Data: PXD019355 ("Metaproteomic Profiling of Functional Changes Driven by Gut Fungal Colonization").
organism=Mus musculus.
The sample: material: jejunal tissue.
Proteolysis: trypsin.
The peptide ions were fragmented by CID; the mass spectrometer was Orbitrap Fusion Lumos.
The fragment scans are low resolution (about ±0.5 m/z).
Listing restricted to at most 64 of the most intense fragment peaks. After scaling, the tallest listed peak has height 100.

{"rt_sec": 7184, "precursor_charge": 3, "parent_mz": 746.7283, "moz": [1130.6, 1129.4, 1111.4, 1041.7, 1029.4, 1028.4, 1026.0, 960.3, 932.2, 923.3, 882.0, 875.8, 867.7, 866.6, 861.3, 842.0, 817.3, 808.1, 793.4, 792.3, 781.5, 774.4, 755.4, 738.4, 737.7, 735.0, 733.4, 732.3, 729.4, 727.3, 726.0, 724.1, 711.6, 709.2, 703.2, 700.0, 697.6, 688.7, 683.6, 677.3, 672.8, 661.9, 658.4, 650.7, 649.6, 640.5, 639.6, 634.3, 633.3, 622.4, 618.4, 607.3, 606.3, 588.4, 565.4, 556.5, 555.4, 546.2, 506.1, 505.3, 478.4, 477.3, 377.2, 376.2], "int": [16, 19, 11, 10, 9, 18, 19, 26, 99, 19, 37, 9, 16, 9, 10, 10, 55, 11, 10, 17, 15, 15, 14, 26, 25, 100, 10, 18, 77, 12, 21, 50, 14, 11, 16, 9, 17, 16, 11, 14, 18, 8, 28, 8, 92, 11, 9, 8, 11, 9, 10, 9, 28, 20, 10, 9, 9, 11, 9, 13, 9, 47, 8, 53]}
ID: [+229.1629]-IQTLDDLTWMDAETK[+229.1629] - 99%
Mods: a TMT 6/10/11-plex tag on the N-terminus and a TMT 6/10/11-plex tag on K15
Chemical formula: C93[13C]8H162N20[15N]2O32S
Calculated mass: 2237.1655 Da
Mass error: -1.1 ppm
Intensity explained: 37%
Bonds covered: 8 of 14
Taxon: Mus musculus
Measured neutral mass: 2237.163 Da
Order not fixed by the main ion series: I1-L7
Matched peaks: y1 376.2, y1+i 377.2, y2 477.3, y2+i 478.4, y7^2 555.4, b8^2 565.4, y3 606.3, y3+i 607.3, b9^2 658.4, y4 677.3, b10^2 724.1, b11^2 781.5, y5 792.3, y5+i 793.4, b12^2 817.3, y6 923.3, b14^2 932.2, b7 1028.4, b7+i 1029.4